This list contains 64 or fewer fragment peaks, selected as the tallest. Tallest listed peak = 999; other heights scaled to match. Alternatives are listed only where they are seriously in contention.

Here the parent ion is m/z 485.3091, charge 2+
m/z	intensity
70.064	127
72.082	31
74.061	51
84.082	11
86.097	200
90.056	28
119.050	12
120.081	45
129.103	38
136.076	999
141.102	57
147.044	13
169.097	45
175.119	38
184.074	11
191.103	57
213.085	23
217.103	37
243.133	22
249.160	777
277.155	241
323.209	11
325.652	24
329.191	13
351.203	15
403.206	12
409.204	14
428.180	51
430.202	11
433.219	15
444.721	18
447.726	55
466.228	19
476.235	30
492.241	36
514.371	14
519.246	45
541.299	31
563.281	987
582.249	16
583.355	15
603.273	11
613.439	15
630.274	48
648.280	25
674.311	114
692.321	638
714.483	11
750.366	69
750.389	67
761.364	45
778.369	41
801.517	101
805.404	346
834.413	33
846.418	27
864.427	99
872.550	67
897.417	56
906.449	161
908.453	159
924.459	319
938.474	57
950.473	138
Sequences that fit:
* PASTVIIIR 90%
Chemical formula: C44H80N12O12
Share of listed intensity explained: 11%
Cleavages seen: 6 of 8
Protein match: Multiple PDZ domain protein (MPDZ, O75970)
Protein positions: 723-731
Protein's organism: Homo sapiens
Precursor neutral mass: 968.604 Da
Fragment ions: {"y(1)": 175.119, "y(4)": 514.371, "y(5)": 613.439, "y(6)": 714.483, "y(7)": 801.517, "y(8)": 872.550, "b(2)": 169.097, "a(2)": 141.102, "imm(P)": 70.064, "imm(V)": 72.082, "imm(T)": 74.061, "imm(L/I)": 86.097}

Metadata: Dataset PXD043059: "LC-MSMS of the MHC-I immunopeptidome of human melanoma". Source organism: Homo sapiens. Recorded for this sample: extract: MHC class I immunoprecipitated peptides. Protease treatment was omitted before the peptides were measured. MS/MS acquired on orbitrap.